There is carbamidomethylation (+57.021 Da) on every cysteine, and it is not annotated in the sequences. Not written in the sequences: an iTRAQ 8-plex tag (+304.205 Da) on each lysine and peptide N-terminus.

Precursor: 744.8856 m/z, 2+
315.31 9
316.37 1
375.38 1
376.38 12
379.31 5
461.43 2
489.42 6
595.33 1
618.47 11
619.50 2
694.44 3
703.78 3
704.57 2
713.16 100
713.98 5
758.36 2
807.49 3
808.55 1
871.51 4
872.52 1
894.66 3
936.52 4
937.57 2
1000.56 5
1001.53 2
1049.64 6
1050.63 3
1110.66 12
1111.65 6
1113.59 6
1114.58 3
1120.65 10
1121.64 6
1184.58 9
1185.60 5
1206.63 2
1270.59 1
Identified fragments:
379.31  y3
758.36  y6
871.51  y7
1000.56  y8
1113.59  y9
376.38  b1
489.42  b2
618.47  b3
894.66  b5
1110.66  b7
461.43  a2
619.50  b3 M+1
872.52  y7 M+1
1001.53  y8 M+1
1111.65  b7 M+1
1114.58  y9 M+1
Match: AIEIYTDM[Oxidation]GR (confidence 99%)
Elemental formula: C57[13C]7H105N16[15N]O21S
Calculated mass: 1487.7597 Da
Precursor mass error: -2.0 ppm
Bond coverage: 6 of 9
Measured neutral mass: 1487.757 Da

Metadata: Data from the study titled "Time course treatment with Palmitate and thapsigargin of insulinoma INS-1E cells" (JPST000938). Sampled organism(s): Rattus rattus. Experimental condition: material: INS-1E insulinoma cells; strain: INS-1E. Digestion enzyme: trypsin. Fragment spectra were generated by CID and measured on LTQ Orbitrap Velos. Fragment m/z values are accurate only to about 0.5.